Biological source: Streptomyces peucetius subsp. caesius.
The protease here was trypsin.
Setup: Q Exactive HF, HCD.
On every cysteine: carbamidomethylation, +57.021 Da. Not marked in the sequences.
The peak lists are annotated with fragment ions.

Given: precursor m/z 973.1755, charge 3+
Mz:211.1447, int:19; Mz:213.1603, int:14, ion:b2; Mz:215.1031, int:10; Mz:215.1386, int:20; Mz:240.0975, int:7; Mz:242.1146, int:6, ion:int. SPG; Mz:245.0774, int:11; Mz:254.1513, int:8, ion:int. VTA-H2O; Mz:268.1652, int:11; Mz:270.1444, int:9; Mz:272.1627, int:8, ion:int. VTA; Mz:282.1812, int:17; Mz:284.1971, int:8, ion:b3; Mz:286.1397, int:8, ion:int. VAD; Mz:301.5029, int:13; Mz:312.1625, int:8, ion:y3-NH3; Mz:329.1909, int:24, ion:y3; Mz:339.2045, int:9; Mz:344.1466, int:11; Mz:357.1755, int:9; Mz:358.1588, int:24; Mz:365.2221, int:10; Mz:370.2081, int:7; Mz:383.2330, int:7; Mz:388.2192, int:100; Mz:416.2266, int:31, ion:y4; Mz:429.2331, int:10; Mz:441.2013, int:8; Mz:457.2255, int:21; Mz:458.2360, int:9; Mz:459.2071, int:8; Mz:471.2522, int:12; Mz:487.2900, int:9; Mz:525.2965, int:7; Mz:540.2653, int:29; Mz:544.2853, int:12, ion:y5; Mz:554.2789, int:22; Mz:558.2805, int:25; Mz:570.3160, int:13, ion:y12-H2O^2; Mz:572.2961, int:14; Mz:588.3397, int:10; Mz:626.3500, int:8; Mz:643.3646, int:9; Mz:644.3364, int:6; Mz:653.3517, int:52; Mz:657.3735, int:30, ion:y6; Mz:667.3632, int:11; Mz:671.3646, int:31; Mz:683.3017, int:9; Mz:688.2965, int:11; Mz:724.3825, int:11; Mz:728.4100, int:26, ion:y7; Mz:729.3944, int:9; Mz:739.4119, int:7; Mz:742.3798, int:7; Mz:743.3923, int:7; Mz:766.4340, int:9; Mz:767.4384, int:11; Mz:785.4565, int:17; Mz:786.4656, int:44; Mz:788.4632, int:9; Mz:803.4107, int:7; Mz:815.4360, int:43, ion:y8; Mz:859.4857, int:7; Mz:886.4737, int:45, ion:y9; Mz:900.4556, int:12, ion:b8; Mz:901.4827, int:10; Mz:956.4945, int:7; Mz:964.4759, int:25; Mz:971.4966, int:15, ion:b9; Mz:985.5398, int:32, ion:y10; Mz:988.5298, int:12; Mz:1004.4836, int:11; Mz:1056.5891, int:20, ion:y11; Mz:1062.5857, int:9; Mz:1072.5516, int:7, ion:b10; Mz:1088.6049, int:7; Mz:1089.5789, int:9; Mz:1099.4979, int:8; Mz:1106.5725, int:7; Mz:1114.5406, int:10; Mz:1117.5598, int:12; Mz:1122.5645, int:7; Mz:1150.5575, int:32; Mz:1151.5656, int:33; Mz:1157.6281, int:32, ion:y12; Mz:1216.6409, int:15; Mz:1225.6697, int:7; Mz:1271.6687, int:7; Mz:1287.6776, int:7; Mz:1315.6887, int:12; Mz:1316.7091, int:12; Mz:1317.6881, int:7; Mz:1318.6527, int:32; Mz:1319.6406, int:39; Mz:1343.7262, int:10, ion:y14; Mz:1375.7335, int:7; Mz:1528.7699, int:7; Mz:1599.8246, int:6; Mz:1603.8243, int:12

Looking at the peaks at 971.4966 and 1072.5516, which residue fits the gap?
For a gap of 101.0550, the match is threonine (T), with residue mass 101.0477.

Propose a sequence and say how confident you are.
IVADDCLLATNTSSLSVTAVASALQSPGR
Confidence: 99%

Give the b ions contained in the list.
b2, b3, b8, b9 and b10.

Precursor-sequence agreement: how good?
Calculated m/z 973.1694 implies an error of +6.3 ppm.